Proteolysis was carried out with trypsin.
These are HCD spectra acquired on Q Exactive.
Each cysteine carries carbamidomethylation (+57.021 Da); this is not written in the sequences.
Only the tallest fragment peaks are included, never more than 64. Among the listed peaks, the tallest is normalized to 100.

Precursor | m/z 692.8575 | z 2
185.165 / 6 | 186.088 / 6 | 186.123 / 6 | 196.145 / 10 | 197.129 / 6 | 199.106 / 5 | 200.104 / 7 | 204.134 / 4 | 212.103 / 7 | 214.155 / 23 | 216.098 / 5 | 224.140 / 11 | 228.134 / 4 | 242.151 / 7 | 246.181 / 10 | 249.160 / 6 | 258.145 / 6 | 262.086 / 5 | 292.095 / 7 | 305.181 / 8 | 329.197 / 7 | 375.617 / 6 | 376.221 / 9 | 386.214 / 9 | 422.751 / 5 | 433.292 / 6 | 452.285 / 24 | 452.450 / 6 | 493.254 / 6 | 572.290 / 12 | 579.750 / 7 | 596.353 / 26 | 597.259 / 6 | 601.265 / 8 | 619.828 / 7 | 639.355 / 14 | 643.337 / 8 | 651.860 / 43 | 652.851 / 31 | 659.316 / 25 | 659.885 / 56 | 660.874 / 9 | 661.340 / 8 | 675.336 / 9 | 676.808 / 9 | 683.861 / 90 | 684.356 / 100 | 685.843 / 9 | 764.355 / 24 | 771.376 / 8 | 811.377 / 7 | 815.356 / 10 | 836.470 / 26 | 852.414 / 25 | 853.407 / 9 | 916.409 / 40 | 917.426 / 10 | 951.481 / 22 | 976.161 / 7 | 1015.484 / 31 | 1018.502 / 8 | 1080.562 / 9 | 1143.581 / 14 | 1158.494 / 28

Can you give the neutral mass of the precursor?
1383.700 Da, calculated as (m/z − 1.00728) × 2.

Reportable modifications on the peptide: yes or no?
Yes; oxidation on M7.

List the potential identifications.
QLKVTYM[Oxidation]EASAK 0.98

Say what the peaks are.
305.18 [y3]; 376.22 [y4]; 815.36 [y7]; 916.41 [y8]; 1015.48 [y9]; 1143.58 [y10]; 572.29 [y10^2+]; 242.15 [b2]; 852.41 [y8-CH4SO]; 951.48 [y9-CH4SO]; 619.83 [y11-H2O^2+]; 224.14 [b2-H2O]; 452.29 [b4-NH3]; 214.16 [a2]; 683.86 [parent-H2O^2+]; 684.36 [parent-NH3^2+]